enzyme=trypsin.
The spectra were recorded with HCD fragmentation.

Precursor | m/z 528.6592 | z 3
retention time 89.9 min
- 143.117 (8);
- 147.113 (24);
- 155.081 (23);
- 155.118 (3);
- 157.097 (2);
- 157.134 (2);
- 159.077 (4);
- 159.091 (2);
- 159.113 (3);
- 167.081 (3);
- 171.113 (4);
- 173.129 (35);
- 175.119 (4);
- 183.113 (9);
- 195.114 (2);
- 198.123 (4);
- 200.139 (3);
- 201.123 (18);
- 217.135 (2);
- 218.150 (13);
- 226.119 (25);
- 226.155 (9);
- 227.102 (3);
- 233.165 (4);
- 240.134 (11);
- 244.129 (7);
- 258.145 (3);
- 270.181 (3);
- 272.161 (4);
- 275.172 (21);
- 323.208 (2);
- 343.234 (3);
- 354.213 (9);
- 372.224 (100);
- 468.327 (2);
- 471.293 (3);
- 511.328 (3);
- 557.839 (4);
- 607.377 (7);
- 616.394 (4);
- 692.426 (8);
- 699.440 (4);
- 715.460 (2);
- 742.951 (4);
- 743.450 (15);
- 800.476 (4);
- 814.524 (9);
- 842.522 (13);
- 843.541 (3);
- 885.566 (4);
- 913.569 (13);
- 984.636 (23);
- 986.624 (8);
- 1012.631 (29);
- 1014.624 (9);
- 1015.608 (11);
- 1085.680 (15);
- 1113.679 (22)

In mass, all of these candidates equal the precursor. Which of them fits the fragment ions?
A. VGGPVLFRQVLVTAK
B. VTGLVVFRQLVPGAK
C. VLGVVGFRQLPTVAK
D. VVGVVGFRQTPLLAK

B = VTGLVVFRQLVPGAK.

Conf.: 99%
Annotation:
* 143.117 = GL-CO internal
* 147.113 = y1
* 155.081 = PG internal
* 159.077 = TG internal
* 171.113 = GL internal
* 173.129 = a2
* 183.113 = b2-H2O
* 200.139 = y2-H2O
* 201.123 = b2
* 218.150 = y2
* 226.119 = PGA internal
* 240.134 = b3-H2O
* 258.145 = b3
* 270.181 = GLV internal
* 272.161 = TGL internal
* 275.172 = y3
* 354.213 = y4-H2O
* 372.224 = y4
* 471.293 = y5
* 557.839 = y10++
* 607.377 = y11++
* 692.426 = y13++
* 742.951 = y14++
* 1015.608 = y9
* 1085.680 = a10
* 1113.679 = b10